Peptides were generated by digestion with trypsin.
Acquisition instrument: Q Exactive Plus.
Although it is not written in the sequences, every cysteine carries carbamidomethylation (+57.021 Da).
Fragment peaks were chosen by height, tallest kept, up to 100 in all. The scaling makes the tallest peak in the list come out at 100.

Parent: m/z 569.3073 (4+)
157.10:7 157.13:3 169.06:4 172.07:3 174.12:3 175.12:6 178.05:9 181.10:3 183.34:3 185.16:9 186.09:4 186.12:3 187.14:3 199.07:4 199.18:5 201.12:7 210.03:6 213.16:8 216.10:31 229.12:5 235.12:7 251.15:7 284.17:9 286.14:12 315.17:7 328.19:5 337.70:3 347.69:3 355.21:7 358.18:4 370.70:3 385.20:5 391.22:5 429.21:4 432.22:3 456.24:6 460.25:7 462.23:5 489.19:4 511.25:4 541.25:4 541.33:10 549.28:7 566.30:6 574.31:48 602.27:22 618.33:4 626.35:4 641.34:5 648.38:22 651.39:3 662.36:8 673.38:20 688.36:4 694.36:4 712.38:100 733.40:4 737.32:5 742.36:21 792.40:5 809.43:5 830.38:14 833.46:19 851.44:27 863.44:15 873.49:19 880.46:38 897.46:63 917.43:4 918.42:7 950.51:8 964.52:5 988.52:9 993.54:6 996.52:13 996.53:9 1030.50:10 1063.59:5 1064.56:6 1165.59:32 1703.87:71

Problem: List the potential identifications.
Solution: TNVPHIFAIGDIVGQPM[Oxidation]LAHK [99%]

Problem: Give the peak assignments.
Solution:
199.07,b2-NH3+
216.10,b2+
284.17,y2+
286.14,IGD internal
315.17,b3+
328.19,DIV internal
355.21,y3+
358.18,PM[Oxidation]L internal
385.20,GDIV internal
429.21,PM[Oxidation]LA internal
432.22,b8-NH3++
549.28,b5+
566.30,PHIFA internal
641.34,y12++
648.38,y6-CH4SO+
662.36,b6+
712.38,y6+
733.40,y14++
792.40,b7-NH3+
809.43,b7+
833.46,y8-CH4SO+
863.44,b8-NH3+
880.46,b8+
897.46,y8+
993.54,b9+
996.53,y9+
1064.56,b20++
1165.59,b11+
Likely interfering peptide: RCDGLIDSLVHYVR, 3+, precursor 568.29. Ions: y1+ 175.12, b4+ 489.19, y4+ 574.31, b5+ 602.27, y5+ 673.38, b7+ 830.38, y7+ 873.49, y8+ 988.52, b9+ 1030.50